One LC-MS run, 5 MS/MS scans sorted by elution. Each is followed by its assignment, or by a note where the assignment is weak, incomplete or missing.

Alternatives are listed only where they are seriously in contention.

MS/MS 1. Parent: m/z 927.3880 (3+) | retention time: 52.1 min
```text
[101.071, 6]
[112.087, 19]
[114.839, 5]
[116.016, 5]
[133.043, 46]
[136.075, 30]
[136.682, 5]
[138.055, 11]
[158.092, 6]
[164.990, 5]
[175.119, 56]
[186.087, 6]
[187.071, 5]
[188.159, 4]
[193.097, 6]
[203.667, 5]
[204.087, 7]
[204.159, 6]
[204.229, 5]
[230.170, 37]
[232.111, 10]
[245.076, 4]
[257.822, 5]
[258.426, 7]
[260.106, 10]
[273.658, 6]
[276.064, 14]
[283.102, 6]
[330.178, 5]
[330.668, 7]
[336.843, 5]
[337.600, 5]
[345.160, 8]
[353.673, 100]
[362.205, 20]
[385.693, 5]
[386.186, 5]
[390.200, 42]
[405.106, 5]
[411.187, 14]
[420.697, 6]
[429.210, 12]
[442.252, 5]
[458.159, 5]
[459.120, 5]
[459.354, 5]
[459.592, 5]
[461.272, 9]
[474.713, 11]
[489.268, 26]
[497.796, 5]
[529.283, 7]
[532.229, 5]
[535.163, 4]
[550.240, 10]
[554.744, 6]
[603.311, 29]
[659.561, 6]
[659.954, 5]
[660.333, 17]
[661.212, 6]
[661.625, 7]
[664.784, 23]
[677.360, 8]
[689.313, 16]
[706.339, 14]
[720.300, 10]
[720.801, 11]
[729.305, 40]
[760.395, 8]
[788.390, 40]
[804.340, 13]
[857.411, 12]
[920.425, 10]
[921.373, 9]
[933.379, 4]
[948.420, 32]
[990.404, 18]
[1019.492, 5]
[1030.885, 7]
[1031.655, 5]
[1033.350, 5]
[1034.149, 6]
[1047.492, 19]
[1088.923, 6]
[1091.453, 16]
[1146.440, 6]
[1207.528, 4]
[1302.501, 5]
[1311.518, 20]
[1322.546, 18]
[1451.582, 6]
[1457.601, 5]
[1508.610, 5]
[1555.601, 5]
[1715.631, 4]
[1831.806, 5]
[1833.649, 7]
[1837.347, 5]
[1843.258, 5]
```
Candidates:
1. (+229.16)-C(+57.02)VNGQC(+57.02)VC(+57.02)DEGYTGEDC(+57.02)SQRR isolated at M+1 - 0.99
Bonds covered: 16 of 20
Annotation: 101.071 is imm. Q; 112.087 is imm. R-NH3; 133.043 is imm. C(cam); 136.075 is imm. Y; 158.092 is y1-NH3; 175.119 is y1; 186.087 is GQ internal; 187.071 is EG internal; 230.170 is cleaved tag; 232.111 is C(+57.02)V-CO internal; 245.076 is DE internal; 260.106 is C(+57.02)V internal; 273.658 is y4^2+; 276.064 is C(+57.02)D internal; 345.160 is y5-NH3^2+; 353.673 is y5^2+; 362.205 is a1; 390.200 is b1; 405.106 is C(+57.02)DE internal; 411.187 is y6^2+; 442.252 is y3-NH3; 461.272 is a2; 489.268 is b2; 529.283 is y4-NH3; 532.229 is C(+57.02)SQR internal; 535.163 is C(+57.02)VC(+57.02)D internal; 554.744 is y9^2+; 603.311 is b3; 660.333 is b4; 664.784 is y11^2+; 689.313 is y5-NH3; 706.339 is y5; 720.300 is y12-H2O^2+; 720.801 is y12-H2O^2+ iso1; 729.305 is y12^2+; 760.395 is a5; 788.390 is b5; 804.340 is y6-NH3; 920.425 is a6; 921.373 is precursor-NH3^3+; 933.379 is y7-NH3; 948.420 is b6; 990.404 is y8-NH3; 1019.492 is a7; 1047.492 is b7; 1088.923 is y18^2+; 1091.453 is y9-NH3; 1207.528 is b8; 1322.546 is b9; 1451.582 is b10; 1457.601 is y12; 1508.610 is b11; 1555.601 is y13-NH3; 1715.631 is y14-NH3

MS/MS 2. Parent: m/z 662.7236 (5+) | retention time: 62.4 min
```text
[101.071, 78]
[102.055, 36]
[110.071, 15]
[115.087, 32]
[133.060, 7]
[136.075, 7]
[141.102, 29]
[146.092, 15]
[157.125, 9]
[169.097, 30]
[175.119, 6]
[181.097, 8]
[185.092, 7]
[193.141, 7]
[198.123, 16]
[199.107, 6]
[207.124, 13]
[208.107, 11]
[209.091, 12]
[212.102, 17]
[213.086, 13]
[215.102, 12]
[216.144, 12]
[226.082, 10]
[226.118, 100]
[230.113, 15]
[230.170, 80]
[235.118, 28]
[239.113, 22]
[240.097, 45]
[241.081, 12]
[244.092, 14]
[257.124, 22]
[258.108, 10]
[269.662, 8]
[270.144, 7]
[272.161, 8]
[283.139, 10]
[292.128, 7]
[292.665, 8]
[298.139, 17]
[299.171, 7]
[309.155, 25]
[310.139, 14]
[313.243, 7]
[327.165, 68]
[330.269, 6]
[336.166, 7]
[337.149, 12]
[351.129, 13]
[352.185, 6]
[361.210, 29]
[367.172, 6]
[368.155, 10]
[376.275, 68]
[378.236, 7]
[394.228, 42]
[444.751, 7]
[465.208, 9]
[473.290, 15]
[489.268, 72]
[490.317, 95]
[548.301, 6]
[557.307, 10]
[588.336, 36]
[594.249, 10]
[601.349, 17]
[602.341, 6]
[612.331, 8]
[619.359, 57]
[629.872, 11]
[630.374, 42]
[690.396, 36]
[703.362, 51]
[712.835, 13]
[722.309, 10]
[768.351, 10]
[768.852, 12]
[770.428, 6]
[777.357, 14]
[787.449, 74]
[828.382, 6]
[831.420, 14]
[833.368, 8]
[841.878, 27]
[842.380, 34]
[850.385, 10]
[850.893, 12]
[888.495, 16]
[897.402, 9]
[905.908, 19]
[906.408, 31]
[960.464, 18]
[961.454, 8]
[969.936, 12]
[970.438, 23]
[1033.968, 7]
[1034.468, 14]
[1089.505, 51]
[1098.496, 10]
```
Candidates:
1. (+229.16)-MQVDQEEPHTEEQQQQPQTPAENK(+229.16) isolated at M+2 - 0.95
Bonds covered: 20 of 23
Annotation: 101.071 is imm. Q; 102.055 is imm. E; 110.071 is imm. H; 141.102 is PA-CO internal; 169.097 is PA internal; 181.097 is TP-H2O internal; 198.123 is QP-CO internal; 199.107 is TP internal; 207.124 is PH-CO internal; 212.102 is QT-H2O internal; 215.102 is VD internal; 226.118 is QP internal; 230.113 is QT internal; 230.170 is cleaved tag; 235.118 is PH internal; 239.113 is HT internal; 240.097 is QE-H2O internal; 244.092 is DQ internal; 257.124 is QQ internal; 258.108 is QE internal; 270.144 is TPA internal; 298.139 is PAE internal; 309.155 is PQT-H2O internal; 327.165 is PQT internal; 336.166 is PHT internal; 361.210 is b1; 368.155 is HTE internal; 376.275 is y1; 394.228 is y5^2+; 444.751 is y6^2+; 465.208 is EPHT internal; 473.290 is y2-NH3; 489.268 is b2; 490.317 is y2; 548.301 is y8-H2O^2+; 557.307 is y8^2+; 588.336 is b3; 594.249 is PHTEE internal; 601.349 is y3-H2O; 612.331 is y9-H2O^2+; 619.359 is y3; 690.396 is y4; 703.362 is b4; 712.835 is b10^2+; 722.309 is PHTEEQ internal; 768.351 is b11-H2O^2+; 768.852 is b11-H2O^2+ iso1; 770.428 is y5-NH3; 777.357 is b11^2+; 787.449 is y5; 831.420 is b5; 833.368 is b12-NH3^2+; 841.878 is b12^2+; 842.380 is b12^2+ iso1; 888.495 is y6; 905.908 is b13^2+; 906.408 is b13^2+ iso1; 960.464 is b6; 969.936 is b14^2+; 970.438 is b14^2+ iso1; 1033.968 is b15^2+; 1034.468 is b15^2+ iso1; 1089.505 is b7

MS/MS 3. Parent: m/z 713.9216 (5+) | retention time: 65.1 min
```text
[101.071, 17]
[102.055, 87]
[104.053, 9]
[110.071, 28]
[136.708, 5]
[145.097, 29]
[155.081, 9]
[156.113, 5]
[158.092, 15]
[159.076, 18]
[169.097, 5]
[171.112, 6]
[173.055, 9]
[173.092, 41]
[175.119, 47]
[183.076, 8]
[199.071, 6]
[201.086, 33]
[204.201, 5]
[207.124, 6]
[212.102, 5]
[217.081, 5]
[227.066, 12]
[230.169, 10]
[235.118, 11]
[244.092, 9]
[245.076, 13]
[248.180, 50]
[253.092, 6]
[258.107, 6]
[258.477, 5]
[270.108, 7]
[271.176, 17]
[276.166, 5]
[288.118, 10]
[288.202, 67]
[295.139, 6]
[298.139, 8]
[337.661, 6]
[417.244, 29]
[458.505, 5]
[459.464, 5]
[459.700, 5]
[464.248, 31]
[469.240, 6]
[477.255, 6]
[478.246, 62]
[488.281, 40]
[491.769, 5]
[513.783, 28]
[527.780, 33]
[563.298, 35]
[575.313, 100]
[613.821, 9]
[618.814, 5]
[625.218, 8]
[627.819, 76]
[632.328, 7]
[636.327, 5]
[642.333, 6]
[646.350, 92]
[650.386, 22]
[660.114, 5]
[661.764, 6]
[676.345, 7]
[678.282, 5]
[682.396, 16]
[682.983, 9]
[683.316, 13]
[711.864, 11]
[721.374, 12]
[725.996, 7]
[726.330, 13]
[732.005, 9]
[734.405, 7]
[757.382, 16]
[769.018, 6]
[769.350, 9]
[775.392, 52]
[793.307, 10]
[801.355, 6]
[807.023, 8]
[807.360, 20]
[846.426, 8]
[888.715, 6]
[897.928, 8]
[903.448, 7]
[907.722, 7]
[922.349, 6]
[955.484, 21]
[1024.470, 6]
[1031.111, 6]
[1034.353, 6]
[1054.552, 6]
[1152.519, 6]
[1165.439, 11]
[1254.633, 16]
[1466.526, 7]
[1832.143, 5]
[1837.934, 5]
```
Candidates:
1. (+229.16)-TAMSTPHVAEPAENEHDEQDEN(+0.98)GAEASAELR - 0.70
2. (+229.16)-TAMSTPHVAEPAENEHDEQDENGAEASAELR isolated at M+1 - 0.10
Either deamidation, or the instrument picked a heavier isotope.
Annotation (best match): 101.071 is imm. Q; 102.055 is imm. E; 104.053 is imm. M; 110.071 is imm. H; 158.092 is y1-NH3; 159.076 is AS internal; 169.097 is PA internal; 171.112 is VA internal; 173.055 is N(+0.98)G internal; 173.092 is AE-CO internal; 175.119 is y1; 183.076 is AE-H2O internal; 201.086 is AE internal; 207.124 is PH-CO internal; 217.081 is DE-CO internal; 227.066 is DE-H2O internal; 230.169 is cleaved tag; 235.118 is PH internal; 244.092 is EN internal; 245.076 is DE internal; 253.092 is HD internal; 258.107 is EQ internal; 270.108 is EAS-H2O internal; 271.176 is y2-NH3; 288.118 is EAS internal; 288.202 is y2; 298.139 is AEP internal; 417.244 is y3; 469.240 is b7-H2O^2+; 478.246 is b7^2+; 488.281 is y4; 527.780 is b8^2+; 563.298 is b9^2+; 575.313 is y5; 618.814 is b10-H2O^2+; 627.819 is b10^2+; 646.350 is y6; 676.345 is b11^2+; 678.282 is PAENEH internal; 682.983 is b17^3+; 683.316 is b17^3+ iso1; 711.864 is b12^2+; 721.374 is b5; 725.996 is b18^3+; 726.330 is b18^3+ iso1; 757.382 is y7-H2O; 775.392 is y7; 807.023 is b20^3+; 807.360 is b20^3+ iso1; 846.426 is y8; 897.928 is b15^2+; 903.448 is y9; 955.484 is b7; 1054.552 is b8; 1152.519 is b19^2+; 1254.633 is b10

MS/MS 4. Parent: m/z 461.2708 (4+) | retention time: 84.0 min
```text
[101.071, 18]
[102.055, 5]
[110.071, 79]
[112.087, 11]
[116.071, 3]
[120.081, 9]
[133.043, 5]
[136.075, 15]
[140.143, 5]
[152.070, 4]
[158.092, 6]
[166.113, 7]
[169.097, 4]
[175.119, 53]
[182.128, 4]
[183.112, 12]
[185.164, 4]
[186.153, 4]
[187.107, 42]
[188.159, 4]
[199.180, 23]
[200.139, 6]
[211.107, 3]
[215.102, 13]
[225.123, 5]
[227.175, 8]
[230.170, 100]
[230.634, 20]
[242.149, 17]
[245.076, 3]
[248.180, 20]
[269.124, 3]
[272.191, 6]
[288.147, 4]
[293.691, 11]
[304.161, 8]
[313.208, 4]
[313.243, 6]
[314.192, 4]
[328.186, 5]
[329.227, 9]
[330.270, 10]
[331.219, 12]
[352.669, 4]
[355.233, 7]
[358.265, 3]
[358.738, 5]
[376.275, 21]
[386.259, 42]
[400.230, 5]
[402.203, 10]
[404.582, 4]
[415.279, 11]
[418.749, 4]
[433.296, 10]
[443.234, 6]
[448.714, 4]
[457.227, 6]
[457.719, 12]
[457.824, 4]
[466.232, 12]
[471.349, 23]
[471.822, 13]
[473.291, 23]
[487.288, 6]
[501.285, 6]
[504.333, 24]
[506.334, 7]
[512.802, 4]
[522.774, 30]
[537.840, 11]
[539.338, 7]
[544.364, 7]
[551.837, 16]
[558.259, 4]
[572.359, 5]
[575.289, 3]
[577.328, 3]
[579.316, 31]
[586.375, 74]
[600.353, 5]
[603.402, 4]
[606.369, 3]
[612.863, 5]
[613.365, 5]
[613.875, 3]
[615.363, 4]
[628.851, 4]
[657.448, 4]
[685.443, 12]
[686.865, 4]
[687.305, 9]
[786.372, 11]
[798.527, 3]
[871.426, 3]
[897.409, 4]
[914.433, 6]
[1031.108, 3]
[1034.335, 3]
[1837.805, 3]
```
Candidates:
1. LK(+229.16)DVLLQVEDERR - 0.99
Bonds covered: 11 of 12
Annotation: 101.071 is imm. Q; 102.055 is imm. E; 112.087 is imm. R-NH3; 158.092 is y1-NH3; 166.113 is y2^2+; 175.119 is y1; 227.175 is b2-H2O^2+; 230.170 is cleaved tag; 230.634 is y3^2+; 288.147 is y4^2+; 293.691 is b3^2+; 313.208 is y2-H2O; 314.192 is y2-NH3; 328.186 is DVL internal; 331.219 is y2; 352.669 is y5^2+; 355.233 is LLQ internal; 402.203 is y6^2+; 443.234 is y3-NH3; 457.227 is y7-H2O^2+; 457.719 is y7-NH3^2+; 466.232 is y7^2+; 471.349 is b2; 522.774 is y8^2+; 558.259 is y4-NH3; 572.359 is K(+229.16)DV internal; 575.289 is y4; 579.316 is y9^2+; 586.375 is b3; 628.851 is y10^2+; 657.448 is a4; 685.443 is b4; 687.305 is y5-NH3; 786.372 is y6-NH3; 798.527 is b5; 914.433 is y7-NH3

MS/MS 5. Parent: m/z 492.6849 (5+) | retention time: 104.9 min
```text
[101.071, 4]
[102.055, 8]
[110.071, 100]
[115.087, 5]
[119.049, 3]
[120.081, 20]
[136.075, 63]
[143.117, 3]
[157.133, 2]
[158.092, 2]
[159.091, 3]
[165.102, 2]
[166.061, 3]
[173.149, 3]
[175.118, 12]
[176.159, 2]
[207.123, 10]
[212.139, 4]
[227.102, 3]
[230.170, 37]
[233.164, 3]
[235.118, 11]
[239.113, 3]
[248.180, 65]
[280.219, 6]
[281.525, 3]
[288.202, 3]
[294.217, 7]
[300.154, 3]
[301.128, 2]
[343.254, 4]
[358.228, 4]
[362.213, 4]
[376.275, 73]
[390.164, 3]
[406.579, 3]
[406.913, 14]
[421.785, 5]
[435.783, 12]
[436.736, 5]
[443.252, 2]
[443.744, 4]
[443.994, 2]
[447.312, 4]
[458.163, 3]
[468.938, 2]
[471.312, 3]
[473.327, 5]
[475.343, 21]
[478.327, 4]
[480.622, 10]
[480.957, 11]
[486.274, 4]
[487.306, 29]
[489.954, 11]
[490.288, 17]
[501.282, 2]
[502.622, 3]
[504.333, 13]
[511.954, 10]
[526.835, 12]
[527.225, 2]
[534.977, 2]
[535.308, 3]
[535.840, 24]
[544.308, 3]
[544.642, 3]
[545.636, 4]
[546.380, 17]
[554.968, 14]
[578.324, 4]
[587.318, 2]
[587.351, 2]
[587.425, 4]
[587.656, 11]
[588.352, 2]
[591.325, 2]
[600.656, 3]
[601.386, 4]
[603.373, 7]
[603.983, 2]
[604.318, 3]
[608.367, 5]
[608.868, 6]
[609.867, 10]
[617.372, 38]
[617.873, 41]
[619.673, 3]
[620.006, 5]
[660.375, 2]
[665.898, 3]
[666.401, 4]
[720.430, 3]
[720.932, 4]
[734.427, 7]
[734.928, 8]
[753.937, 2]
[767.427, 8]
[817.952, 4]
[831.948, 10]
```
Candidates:
1. (+229.16)-K(+229.16)PWLSYPHYEPPQK(+229.16) isolated at M+2 - 0.99
Bonds covered: 11 of 13
Annotation: 101.071 is imm. Q; 102.055 is imm. E; 110.071 is imm. H; 136.075 is imm. Y; 159.091 is imm. W; 207.123 is PH-CO internal; 227.102 is EP internal; 230.170 is cleaved tag; 235.118 is PH internal; 294.217 is b1^2+; 301.128 is HY internal; 376.275 is y1; 390.164 is YEP internal; 435.783 is b3^2+; 487.306 is y2-NH3; 489.954 is b8^3+; 490.288 is b8^3+ iso1; 504.333 is y2; 526.835 is b5-H2O^2+; 527.225 is PHYE internal; 535.840 is b5^2+; 544.308 is b9^3+; 544.642 is b9^3+ iso1; 587.318 is b10^3+; 587.425 is b1; 587.656 is b10^3+ iso1; 601.386 is y3; 604.318 is y8-NH3^2+; 608.367 is b6-H2O^2+; 608.868 is b6-H2O^2+ iso1; 617.372 is b6^2+; 617.873 is b6^2+ iso1; 619.673 is b11^3+; 620.006 is b11^3+ iso1; 665.898 is b7^2+; 666.401 is b7^2+ iso1; 734.427 is b8^2+; 734.928 is b8^2+ iso1

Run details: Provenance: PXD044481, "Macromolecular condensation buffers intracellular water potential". Species of origin: Mus musculus. Sample conditions: material: primary lung fibroblasts; tmt channels: control, hypoosmotic, hyperosmotic, low temperature, high temperature (duplicates) mixed in one run. Digestion was done with trypsin. Spectra were acquired by HCD fragmentation; the instrument was Q Exactive.